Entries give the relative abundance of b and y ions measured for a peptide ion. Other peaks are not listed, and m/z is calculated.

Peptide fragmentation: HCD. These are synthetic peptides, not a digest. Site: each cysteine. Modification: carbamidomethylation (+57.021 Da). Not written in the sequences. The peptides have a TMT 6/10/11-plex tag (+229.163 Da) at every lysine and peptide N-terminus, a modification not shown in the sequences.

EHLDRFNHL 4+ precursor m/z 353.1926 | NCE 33
132.102 24 y1
248.639 27 b2^2
269.161 9 y2
294.166 11 b5^3
305.182 2 b3^2
343.189 2 b6^3
343.690 3 y5^2
351.186 2 y8^3
359.213 100 b1
362.695 14 b4^2
381.203 16 b7^3
383.204 4 y3
401.204 15 y6^2
440.746 39 b5^2
457.746 10 y7^2
496.272 53 b2
514.280 11 b6^2
526.275 3 y8^2
530.272 2 y4
571.301 88 b7^2
609.356 5 b3
724.383 13 b4
801.400 4 y6

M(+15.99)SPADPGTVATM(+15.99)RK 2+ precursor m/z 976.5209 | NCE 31
376.276 5 y1
377.206 8 b1
464.238 9 b2
603.347 48 y9^2
632.328 2 b4
744.906 3 y12^2
747.354 100 b5
788.422 4 y13^2
851.497 2 y5
1101.545 1 b9
1108.635 1 y8
1205.687 97 y9
1320.714 2 y10
1488.804 5 y12
1575.836 3 y13

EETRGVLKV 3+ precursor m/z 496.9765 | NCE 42
118.086 8 y1
359.213 70 b1
373.206 26 b4^2
401.716 7 b5^2
450.813 5 y6^2
451.251 9 b6^2
475.344 100 y2
488.255 99 b2
501.337 95 y7^2
507.793 11 b7^2
565.858 25 y8^2
588.428 84 y3
589.303 29 b3
687.497 13 y4
744.518 50 y5
1014.578 10 b7

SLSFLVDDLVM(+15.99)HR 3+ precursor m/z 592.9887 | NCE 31
175.119 10 y1
230.110 1 y3^2
279.644 4 y4^2
312.178 11 y2
317.202 1 b1
336.187 10 y5^2
393.700 11 y6^2
430.286 4 b2
451.213 13 y7^2
459.213 22 y3
500.748 17 y8^2
517.318 23 b3
557.290 4 y9^2
558.282 31 y4
664.387 100 b4
671.366 13 y5
777.471 78 b5
786.393 16 y6
876.539 6 b6
901.420 41 y7
991.566 4 b7
1000.488 14 y8
1106.593 11 b8
1113.572 1 y9
1219.677 2 b9

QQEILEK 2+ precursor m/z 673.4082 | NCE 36
358.229 91 b1
376.276 100 y1
486.287 30 b2
505.318 39 y2
615.330 71 b3
618.402 61 y3
728.414 54 b4
731.486 32 y4
841.498 27 b5
860.529 23 y5
970.541 41 b6
988.588 53 y6

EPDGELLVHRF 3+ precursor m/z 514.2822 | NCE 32
230.127 12 y3^2
279.661 17 y4^2
322.187 10 y2
336.203 15 y5^2
359.213 20 b1
392.745 12 y6^2
456.266 2 b2
457.266 2 y7^2
459.246 68 y3
485.777 4 y8^2
558.315 96 y4
571.292 24 b3
591.817 2 y10^2
610.330 1 b9^2
628.314 31 b4
671.399 61 y5
757.357 100 b5
784.483 14 y6
870.441 46 b6
983.525 10 b7
1082.593 2 b8

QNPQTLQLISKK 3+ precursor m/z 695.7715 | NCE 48
358.229 71 b1
376.276 36 y1
467.328 4 y4^2
472.272 100 b2
569.324 7 b3
697.383 19 b4
733.534 7 y2
798.431 13 b5
820.566 14 y3
911.515 5 b6
933.650 6 y4
1039.573 5 b7
1046.734 3 y5

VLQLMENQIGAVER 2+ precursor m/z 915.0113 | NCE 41
175.119 60 y1
304.162 8 y2
329.239 100 b1
403.230 5 y3
442.323 52 b2
474.267 7 y4
531.289 18 y5
570.381 72 b3
644.373 11 y6
683.465 47 b4
772.431 7 y7
814.506 22 b5
886.474 22 y8
943.548 16 b6
1015.517 9 y9
1057.591 10 b7
1146.557 15 y10
1185.650 7 b8
1259.641 13 y11
1355.755 1 b10
1387.700 9 y12
1500.784 13 y13

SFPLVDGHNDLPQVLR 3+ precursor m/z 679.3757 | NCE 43
175.119 40 y1
288.203 10 y2
317.202 31 b1
387.271 5 y3
464.271 100 b2
515.330 5 y4
541.795 3 b8^2
546.301 2 y9^2
561.323 11 b3
598.817 4 b9^2
612.383 45 y5
656.330 12 b10^2
674.407 45 b4
712.872 2 b11^2
725.467 44 y6
773.476 14 b5
840.494 12 y7
888.503 19 b6
945.524 13 b7
954.537 25 y8
1091.596 3 y9
1148.617 4 y10
1263.644 4 y11

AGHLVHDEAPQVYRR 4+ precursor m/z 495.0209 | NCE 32
175.119 3 y1
248.147 7 b3^2
304.690 9 b4^2
354.224 3 b5^2
358.229 2 b2
409.735 1 y6^2
422.753 1 b6^2
424.214 22 y10^3
445.254 3 y7^2
457.237 3 y11^3
480.267 2 b7^2
494.283 1 y3
495.267 100 b12^3
509.775 9 y8^2
544.788 2 b8^2
567.289 12 y9^2
580.307 3 b9^2
608.372 6 b4
635.818 20 y10^2
685.352 5 y11^2
707.440 5 b5

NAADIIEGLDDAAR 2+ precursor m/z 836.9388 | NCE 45
175.119 68 y1
246.156 8 y2
317.193 86 y3
344.213 50 b1
415.250 25 b2
432.220 45 y4
486.287 14 b3
547.247 4 y5
601.314 100 b4
660.331 1 y6
714.398 28 b5
717.353 14 y7
827.482 6 b6
846.395 2 y8
956.525 3 b7
959.479 2 y9
1013.547 3 b8
1072.563 7 y10

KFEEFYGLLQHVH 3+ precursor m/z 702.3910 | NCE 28
156.077 100 y1
255.145 29 y2
294.218 2 b1^2
367.752 2 b2^2
392.204 12 y3
432.273 7 b3^2
496.794 9 b4^2
570.329 8 b5^2
587.428 2 b1
633.347 3 y5
651.860 11 b6^2
680.371 20 b7^2
736.913 42 b8^2
746.431 2 y6
793.455 35 b9^2
803.452 4 y7
857.484 84 b10^2
926.014 33 b11^2
966.516 1 y8
975.548 30 b12^2
1113.584 1 y9
1585.903 2 b9

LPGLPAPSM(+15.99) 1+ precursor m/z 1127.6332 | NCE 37
166.053 8 y1
253.085 13 y2
343.254 100 b1
350.138 60 y3
421.175 7 y4
440.307 6 b2
497.328 62 b3
518.228 17 y5
610.413 66 b4
631.312 2 y6
707.465 5 b5
778.502 12 b6
785.386 3 y8

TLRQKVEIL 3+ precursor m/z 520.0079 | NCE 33
132.102 67 y1
245.186 67 y2
300.705 100 b3^2
331.218 33 b1
364.734 17 b4^2
444.302 33 b2
557.861 25 y7^2
614.403 50 y8^2
657.419 92 b7^2
713.961 33 b8^2
958.613 25 y6